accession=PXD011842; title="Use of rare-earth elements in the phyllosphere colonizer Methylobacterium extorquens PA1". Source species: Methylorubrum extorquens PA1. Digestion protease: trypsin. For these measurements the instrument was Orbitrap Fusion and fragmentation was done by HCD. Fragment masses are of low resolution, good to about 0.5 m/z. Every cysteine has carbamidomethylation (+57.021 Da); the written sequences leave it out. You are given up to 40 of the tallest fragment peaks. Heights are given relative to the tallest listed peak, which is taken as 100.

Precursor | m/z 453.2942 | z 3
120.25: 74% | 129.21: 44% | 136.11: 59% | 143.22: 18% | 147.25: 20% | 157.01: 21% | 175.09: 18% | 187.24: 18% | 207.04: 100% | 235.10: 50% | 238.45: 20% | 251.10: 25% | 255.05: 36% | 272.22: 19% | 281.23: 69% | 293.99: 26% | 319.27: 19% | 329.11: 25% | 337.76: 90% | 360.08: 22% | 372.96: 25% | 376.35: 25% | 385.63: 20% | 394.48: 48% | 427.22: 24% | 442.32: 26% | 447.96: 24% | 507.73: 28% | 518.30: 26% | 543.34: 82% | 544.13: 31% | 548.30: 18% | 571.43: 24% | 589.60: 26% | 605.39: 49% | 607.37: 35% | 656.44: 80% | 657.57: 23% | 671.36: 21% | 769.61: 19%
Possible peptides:
  HLKPIILTGLPR 99%
Mods: none
Elemental formula: C64H112N18O14
Calculated mass: 1356.8605 Da
Precursor error: +0.2 ppm
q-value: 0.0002
Organism: Methylorubrum extorquens
Measured neutral mass: 1356.861 Da
Stretches of unproven order: H1-L2, K3-I5, G9-L10
Peak assignments:
mz,ion
175.09,y(1)
235.10,b(6)^3
251.10,b(2)
272.22,y(2)
329.11,y(6)^2
376.35,y(7)-18^2
385.63,y(7)^2
442.32,y(4)
543.34,y(5)
571.43,b(5)-18
656.44,y(6)
657.57,y(6) 13C
769.61,y(7)